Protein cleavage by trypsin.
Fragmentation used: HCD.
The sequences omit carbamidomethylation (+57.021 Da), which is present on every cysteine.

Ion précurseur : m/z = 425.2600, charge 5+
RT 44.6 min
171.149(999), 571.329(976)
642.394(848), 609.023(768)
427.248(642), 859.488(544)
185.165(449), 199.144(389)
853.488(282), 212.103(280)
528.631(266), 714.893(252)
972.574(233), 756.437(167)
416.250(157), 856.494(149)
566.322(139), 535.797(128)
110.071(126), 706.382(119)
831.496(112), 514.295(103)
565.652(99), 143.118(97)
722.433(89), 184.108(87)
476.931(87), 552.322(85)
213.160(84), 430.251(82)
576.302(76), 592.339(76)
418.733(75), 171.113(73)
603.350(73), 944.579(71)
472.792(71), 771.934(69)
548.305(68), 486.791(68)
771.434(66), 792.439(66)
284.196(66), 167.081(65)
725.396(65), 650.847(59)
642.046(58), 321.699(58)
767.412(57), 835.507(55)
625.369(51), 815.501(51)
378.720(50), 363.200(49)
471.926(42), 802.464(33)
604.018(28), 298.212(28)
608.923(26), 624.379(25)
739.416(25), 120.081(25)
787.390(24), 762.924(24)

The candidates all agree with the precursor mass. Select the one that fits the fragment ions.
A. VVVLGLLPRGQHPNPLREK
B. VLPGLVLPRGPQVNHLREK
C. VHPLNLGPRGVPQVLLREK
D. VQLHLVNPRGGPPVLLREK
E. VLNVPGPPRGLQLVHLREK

A.

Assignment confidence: 0.99
Fragment ions: 171.149 (a(2)), 571.329 (y(15)^3), 642.394 (y(5)), 609.023 (y(16)^3), 427.248 (y(7)^2), 185.165 (VL-CO internal), 199.144 (b(2)), 853.488 (y(7)), 212.103 (PN internal), 714.893 (y(12)^2), 756.437 (y(6)), 856.494 (y(15)^2), 110.071 (immonium H), 706.382 (y(12)-NH3^2), 143.118 (LG-CO internal), 184.108 (PN-CO internal), 476.931 (y(12)^3), 552.322 (y(14)^3), 213.160 (VL internal), 576.302 (PRGQH internal), 418.733 (y(7)-NH3^2), 171.113 (LG internal), 771.934 (y(13)^2 iso1), 771.434 (y(13)^2), 284.196 (LGL internal), 642.046 (y(17)^3), 321.699 (y(5)^2), 625.369 (y(5)-NH3), 378.720 (y(6)^2), 298.212 (b(3)), 624.379 (y(5)-H2O), 739.416 (y(6)-NH3), 762.924 (y(13)-NH3^2)